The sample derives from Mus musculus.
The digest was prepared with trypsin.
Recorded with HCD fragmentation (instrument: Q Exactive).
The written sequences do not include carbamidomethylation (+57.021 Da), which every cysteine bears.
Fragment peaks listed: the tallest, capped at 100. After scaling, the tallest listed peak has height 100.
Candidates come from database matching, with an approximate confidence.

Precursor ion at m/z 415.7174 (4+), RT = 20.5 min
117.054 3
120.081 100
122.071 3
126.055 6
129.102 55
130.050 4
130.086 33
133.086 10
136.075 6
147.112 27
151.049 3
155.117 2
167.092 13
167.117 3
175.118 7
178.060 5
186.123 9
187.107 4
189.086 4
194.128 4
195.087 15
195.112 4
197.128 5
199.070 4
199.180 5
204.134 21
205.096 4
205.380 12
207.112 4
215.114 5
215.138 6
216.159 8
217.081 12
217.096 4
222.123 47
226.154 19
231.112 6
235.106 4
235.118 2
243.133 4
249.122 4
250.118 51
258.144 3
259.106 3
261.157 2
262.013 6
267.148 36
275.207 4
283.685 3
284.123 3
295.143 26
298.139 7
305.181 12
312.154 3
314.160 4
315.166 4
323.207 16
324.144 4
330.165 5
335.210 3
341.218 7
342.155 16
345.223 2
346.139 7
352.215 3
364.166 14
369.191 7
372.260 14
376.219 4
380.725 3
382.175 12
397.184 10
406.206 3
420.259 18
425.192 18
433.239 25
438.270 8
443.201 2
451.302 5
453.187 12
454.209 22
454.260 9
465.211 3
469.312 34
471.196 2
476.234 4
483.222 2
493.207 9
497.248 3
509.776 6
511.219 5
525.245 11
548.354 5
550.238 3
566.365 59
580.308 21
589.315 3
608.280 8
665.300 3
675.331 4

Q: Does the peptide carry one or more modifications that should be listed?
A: The answer is no.

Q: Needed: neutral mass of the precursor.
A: 1658.840 Da, calculated as (m/z − 1.00728) × 4.

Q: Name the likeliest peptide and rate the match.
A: FFSELEFGHPPPKK (prob. 0.99)

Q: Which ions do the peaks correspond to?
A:
m/z 120.081: immonium F
m/z 129.102: y1-H2O
m/z 130.086: y1-NH3
m/z 147.112: y1
m/z 267.148: a2
m/z 275.207: y2
m/z 283.685: y5++
m/z 295.143: b2
m/z 312.154: internal SEL-H2O
m/z 323.207: internal PPK
m/z 330.165: internal SEL
m/z 342.155: internal FGH
m/z 352.215: y6++
m/z 364.166: b3-H2O
m/z 372.260: y3
m/z 380.725: y7++
m/z 382.175: b3
m/z 420.259: internal PPPK
m/z 451.302: y4-H2O
m/z 454.260: y8++
m/z 469.312: y4
m/z 471.196: internal EFGH
m/z 483.222: a4
m/z 493.207: b4-H2O
m/z 509.776: y9-H2O++
m/z 511.219: b4
m/z 566.365: y5